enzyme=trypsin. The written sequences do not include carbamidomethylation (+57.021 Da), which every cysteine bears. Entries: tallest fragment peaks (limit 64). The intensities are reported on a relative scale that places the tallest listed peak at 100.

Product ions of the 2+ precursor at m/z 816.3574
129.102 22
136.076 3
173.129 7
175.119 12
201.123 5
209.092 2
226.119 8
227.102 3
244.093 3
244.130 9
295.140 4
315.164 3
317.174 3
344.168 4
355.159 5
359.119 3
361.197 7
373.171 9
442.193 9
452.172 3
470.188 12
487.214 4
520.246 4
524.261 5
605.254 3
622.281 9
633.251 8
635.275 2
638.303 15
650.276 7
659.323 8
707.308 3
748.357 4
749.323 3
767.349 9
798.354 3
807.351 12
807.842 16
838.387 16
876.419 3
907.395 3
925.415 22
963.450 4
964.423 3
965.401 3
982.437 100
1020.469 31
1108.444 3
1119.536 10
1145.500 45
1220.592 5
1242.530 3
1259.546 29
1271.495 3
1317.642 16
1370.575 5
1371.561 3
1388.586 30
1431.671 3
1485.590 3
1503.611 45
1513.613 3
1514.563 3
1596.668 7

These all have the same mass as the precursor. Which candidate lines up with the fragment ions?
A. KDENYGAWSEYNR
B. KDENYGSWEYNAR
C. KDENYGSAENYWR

C, sequence KDENYGSAENYWR. Totals of matched b and y ions: 13 for A, 13 for B and 17 for C.

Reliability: very high
Assignments: 136.076 -> Y immonium, 175.119 -> y(1), 226.119 -> b(2)-18, 227.102 -> b(2)-17, 244.093 -> int EN, 244.130 -> b(2), 344.168 -> y(2)-17, 355.159 -> b(3)-18, 359.119 -> int DEN, 361.197 -> y(2), 373.171 -> b(3), 470.188 -> b(4)-17, 487.214 -> b(4), 524.261 -> y(3), 622.281 -> a(5), 633.251 -> b(5)-17, 638.303 -> y(4), 650.276 -> b(5), 767.349 -> y(5), 807.351 -> precursor-18^2, 807.842 -> precursor-17^2, 838.387 -> y(6), 925.415 -> y(7), 964.423 -> y(8)-18, 965.401 -> y(8)-17, 982.437 -> y(8), 1108.444 -> b(10), 1145.500 -> y(9), 1259.546 -> y(10), 1370.575 -> y(11)-18, 1371.561 -> y(11)-17, 1388.586 -> y(11), 1485.590 -> y(12)-18, 1503.611 -> y(12)